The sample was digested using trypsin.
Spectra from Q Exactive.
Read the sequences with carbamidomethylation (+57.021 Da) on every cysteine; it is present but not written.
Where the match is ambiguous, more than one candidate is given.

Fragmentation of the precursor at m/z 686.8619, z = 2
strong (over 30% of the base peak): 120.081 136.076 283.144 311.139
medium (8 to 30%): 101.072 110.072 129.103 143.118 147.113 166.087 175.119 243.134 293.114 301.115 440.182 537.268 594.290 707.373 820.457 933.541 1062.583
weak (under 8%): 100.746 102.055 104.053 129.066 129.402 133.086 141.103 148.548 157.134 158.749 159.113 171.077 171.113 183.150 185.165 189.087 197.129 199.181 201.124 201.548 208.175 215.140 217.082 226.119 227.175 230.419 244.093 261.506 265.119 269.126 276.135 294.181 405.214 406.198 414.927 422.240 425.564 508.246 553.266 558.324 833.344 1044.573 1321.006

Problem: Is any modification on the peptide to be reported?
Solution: No reportable modification.

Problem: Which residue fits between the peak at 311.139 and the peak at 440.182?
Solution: Difference 129.043, in line with glutamate (E) (residue mass 129.043).

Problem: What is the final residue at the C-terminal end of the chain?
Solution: Lysine, symbol K.

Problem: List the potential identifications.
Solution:
1) FYEILLGDQFK | 0.99

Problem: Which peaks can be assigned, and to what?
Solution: 101.07 imm. Q, 102.06 imm. E, 120.08 imm. F, 129.10 y1-H2O, 136.08 imm. Y, 143.12 LG-CO internal, 147.11 y1, 171.11 LG internal, 199.18 IL-CO internal, 215.14 EI-CO internal, 227.18 IL internal, 243.13 EI internal, 244.09 DQ internal, 265.12 YE-CO internal, 276.14 QF internal, 283.14 a2, 293.11 YE internal, 294.18 y2, 301.12 GDQ internal, 311.14 b2, 405.21 y3-NH3, 406.20 YEI internal, 422.24 y3, 440.18 b3, 537.27 y4, 553.27 b4, 594.29 y5, 707.37 y6, 820.46 y7, 933.54 y8, 1044.57 y9-H2O, 1062.58 y9

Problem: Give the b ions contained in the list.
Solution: b2, b3 and b4.

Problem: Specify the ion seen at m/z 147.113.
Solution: m/z 147.113 is identified as y1, representing the last residue (K), charge 1+.

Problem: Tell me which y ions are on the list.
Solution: y1, y2, y3, y4, y5, y6, y7, y8 and y9.

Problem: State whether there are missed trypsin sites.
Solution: It has none.